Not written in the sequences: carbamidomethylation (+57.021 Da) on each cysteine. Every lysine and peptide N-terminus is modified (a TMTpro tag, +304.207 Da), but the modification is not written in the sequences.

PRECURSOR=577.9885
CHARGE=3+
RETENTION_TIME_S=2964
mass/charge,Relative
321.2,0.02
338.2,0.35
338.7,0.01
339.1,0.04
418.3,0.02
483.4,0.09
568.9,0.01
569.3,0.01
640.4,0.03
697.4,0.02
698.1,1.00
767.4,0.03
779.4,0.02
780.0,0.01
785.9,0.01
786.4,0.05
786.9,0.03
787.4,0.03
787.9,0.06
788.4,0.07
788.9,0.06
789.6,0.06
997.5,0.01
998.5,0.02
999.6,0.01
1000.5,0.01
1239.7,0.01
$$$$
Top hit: IKDNAEDYR
Confidence in the match: 98%
Mods: only the fixed ones
Chemical formula: C63[13C]14H124N16[15N]4O24
Monoisotopic mass: 1730.9448 Da
Explained intensity: 72%
Cleavages seen: 4 of 8
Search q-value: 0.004
Protein: Aspartyl/glutamyl-tRNA(Asn/Gln) amidotransferase subunit B (gatB, A0A291QGN3)
Residues: 288-296
Organism: Streptomyces formicae
Explained peaks:
338.2 y2+
767.4 y6+
418.3 b1+
483.4 b3++
640.4 b6++
698.1 b7++

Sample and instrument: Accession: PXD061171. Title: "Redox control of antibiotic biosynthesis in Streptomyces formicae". In terms of species, the sample is from Streptomyces formicae. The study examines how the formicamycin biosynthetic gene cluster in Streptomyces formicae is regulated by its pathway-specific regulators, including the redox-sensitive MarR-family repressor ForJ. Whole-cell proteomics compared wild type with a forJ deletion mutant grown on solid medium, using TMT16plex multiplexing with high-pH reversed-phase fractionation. Enzyme used for proteolysis: trypsin. Measured on Orbitrap Eclipse (CID). Low-resolution MS/MS; allow 0.5 m/z on fragment masses.